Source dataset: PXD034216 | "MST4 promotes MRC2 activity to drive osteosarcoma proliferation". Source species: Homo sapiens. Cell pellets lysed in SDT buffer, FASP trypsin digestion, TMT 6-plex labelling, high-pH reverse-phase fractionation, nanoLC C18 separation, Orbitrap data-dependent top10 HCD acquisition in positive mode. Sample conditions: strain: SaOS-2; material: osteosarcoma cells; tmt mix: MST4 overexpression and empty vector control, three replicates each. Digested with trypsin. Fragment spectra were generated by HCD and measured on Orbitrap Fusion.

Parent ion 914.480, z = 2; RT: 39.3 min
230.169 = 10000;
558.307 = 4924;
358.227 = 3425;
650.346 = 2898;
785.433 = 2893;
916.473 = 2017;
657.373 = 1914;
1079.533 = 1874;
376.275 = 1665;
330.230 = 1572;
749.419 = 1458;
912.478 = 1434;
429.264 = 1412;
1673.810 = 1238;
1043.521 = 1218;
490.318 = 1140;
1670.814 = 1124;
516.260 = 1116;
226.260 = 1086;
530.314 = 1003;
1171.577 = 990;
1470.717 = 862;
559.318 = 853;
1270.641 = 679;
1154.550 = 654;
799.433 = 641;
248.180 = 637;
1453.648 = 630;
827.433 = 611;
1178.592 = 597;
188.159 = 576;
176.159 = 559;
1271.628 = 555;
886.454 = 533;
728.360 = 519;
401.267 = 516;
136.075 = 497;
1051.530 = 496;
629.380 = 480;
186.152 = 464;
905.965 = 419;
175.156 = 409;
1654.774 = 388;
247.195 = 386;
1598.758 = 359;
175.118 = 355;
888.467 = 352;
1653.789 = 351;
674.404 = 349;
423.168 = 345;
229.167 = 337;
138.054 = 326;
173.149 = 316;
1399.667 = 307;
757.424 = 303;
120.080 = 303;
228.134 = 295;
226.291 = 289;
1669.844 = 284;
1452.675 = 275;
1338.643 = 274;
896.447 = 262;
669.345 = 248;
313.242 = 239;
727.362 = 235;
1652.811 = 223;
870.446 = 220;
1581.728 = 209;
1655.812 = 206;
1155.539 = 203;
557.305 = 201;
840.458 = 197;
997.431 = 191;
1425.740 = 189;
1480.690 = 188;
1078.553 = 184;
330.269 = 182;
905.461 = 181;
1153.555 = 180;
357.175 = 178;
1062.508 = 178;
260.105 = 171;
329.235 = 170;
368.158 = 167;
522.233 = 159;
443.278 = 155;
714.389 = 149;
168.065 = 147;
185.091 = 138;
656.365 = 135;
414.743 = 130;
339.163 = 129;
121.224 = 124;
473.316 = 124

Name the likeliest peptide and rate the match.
{"(tmt)-QAEVQMYVC(cam)NK(tmt)": 0.99}

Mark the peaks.
imm(Y) 136.075
VQ internal 228.134
whole tag 230.169
QM internal 260.105
a1 330.230
EVQ-18 internal 339.163
EVQ internal 357.175
b1 358.227
y1 376.275
a2 401.267
QMY internal 423.168
b2 429.264
y2 490.318
VQMY internal 522.233
a3 530.314
b3 558.307
a4 629.380
y3 650.346
b4 657.373
y4 749.419
b5 785.433
parent-18(2+) 905.461
parent-17(2+) 905.965
y5 912.478
b6 916.473
y6 1043.521
b7-17 1062.508
b7 1079.533
y7-17 1154.550
y7 1171.577
b8 1178.592
y8 1270.641
b9 1338.643
b10 1452.675
y10 1470.717

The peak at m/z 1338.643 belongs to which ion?
Peak m/z 1338.643 -> b9: the first 9 residues (QAEVQMYVC), charge 1+.

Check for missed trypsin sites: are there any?
The peptide contains none.

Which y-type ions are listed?
y1, y2, y3, y4, y5, y6, y7, y8 and y10.

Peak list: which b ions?
b1, b2, b3, b4, b5, b6, b7, b8, b9 and b10.